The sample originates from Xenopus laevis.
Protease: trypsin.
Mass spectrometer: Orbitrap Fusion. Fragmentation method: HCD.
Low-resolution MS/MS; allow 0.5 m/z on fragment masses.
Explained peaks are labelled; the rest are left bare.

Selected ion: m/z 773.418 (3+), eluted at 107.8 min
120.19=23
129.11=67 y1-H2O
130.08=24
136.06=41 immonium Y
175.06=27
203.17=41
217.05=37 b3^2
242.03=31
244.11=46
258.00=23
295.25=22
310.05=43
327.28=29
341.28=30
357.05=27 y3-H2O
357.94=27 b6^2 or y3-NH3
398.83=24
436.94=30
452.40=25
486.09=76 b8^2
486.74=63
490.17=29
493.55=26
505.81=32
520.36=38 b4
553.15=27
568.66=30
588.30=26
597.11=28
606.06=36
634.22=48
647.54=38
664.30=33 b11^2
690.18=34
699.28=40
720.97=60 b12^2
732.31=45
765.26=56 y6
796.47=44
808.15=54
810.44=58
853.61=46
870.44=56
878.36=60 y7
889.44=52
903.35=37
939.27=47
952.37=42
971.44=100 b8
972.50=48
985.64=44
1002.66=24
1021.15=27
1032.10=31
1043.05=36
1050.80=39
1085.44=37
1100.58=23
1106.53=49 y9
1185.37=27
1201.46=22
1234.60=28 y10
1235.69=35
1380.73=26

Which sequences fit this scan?
YRISPPQEIQDLILNYLDK (almost certain)

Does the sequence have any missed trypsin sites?
The number of missed sites is 1: after R2.

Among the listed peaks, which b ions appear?
b3, b4, b8, b11 and b12.